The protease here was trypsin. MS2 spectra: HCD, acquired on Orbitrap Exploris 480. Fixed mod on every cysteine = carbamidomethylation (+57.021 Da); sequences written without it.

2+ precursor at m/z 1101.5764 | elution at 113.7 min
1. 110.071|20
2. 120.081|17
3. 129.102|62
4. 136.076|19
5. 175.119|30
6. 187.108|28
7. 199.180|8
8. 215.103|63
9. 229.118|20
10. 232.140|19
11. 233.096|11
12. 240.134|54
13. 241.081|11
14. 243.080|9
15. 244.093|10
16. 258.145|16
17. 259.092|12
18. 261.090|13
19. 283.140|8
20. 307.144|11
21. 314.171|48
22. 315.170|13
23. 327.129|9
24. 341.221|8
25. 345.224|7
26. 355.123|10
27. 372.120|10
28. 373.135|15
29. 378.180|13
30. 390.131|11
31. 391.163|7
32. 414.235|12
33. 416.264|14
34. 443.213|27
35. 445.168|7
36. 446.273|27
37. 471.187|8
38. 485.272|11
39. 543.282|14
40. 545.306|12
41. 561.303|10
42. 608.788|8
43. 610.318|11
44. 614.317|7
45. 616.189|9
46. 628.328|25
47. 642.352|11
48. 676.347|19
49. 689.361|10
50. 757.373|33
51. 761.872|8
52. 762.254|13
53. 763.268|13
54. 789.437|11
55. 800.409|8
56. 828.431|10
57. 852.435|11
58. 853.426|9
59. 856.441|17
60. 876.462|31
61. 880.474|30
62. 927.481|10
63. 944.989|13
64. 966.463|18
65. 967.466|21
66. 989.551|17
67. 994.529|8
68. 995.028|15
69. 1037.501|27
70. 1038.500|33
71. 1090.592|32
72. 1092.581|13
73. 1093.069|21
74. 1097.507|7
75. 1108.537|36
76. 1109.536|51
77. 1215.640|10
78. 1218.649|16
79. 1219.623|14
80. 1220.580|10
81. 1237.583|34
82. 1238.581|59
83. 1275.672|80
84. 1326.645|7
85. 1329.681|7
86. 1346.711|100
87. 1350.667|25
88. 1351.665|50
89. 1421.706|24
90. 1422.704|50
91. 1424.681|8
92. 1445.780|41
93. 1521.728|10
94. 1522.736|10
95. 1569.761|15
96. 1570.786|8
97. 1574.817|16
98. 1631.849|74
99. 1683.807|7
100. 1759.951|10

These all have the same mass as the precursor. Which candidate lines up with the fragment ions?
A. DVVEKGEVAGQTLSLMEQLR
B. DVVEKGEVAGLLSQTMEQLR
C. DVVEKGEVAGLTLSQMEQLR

Option A: DVVEKGEVAGQTLSLMEQLR.

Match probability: 0.99
Interpreted peaks: 175.12 y1, 416.26 y3, 545.31 y4, 676.35 y5, 789.44 y6, 876.46 y7, 989.55 y8, 1090.59 y9, 1218.65 y10, 1275.67 y11, 1346.71 y12, 1445.78 y13, 1574.82 y14, 1631.85 y15, 1759.95 y16, 880.47 y16++, 944.99 y17++, 994.53 y18++, 215.10 b2, 314.17 b3, 443.21 b4, 628.33 b6, 757.37 b7, 856.44 b8, 927.48 b9, 1329.68 y12-NH3, 610.32 b6-H2O, 967.47 b10-NH3, 187.11 a2, 1092.58 parent-H2O++, 1093.07 parent-NH3++, 229.12 internal VE, 240.13 internal EK-H2O, 258.15 internal EK, 414.24 internal VEKG, 995.03 y18++ iso1
Probable second peptide in the scan: EMEENFALEAANYQDTIGR, 2+, precursor 1100.99. Ions: 232.14 y2, 261.09 b2, 345.22 y3, 390.13 b3, 446.27 y4, 561.30 y5, 689.36 y6, 966.46 y8, 1037.50 y9, 1108.54 y10, 1237.58 y11, 1350.67 y12, 1421.71 y13